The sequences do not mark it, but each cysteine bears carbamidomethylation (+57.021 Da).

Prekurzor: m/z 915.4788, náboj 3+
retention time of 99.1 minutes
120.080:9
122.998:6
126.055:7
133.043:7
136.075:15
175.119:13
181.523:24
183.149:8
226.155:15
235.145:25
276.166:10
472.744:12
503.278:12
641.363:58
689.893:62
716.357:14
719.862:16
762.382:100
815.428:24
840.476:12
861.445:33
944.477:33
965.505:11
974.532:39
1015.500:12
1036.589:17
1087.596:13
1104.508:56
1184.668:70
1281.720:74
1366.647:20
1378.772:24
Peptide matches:
1. YVPKFDVELDCPPPIIVPYPETR (0.90)
Modifications: only the fixed ones
Formula: C129H194N28O36S
Calculated monoisotopic mass: 2743.3931 Da
Precursor error: +7.8 ppm
Intensity explained: 69%
Bond coverage: 8 of 22
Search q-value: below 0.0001
Source protein: Alveolin domain containing intermediate filament IMC10 (ALV12, A0A125YHT9)
Neutral mass: 2743.415 Da
Order taken from the database: Y1-C11, P14-I15, P18-E21
What each peak is:
- 120.080: imm(F)
- 133.043: imm(C(cam))
- 136.075: imm(Y)
- 175.119: y1
- 226.155: int(PK)
- 235.145: a2
- 276.166: y2
- 641.363: y11(2+)
- 689.893: y12(2+)
- 716.357: int(PKFDVE)
- 762.382: y6
- 861.445: y7
- 974.532: y8
- 1184.668: y10
- 1281.720: y11
- 1366.647: b11
- 1378.772: y12

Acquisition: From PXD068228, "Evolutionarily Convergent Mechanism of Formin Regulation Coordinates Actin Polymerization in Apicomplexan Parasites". The origin of the sample is Toxoplasma gondii ME49. Experimental condition: strain: ME49; extract: in-gel tryptic digest. The digesting enzyme was trypsin. The experiment used Orbitrap Eclipse as its mass spectrometer.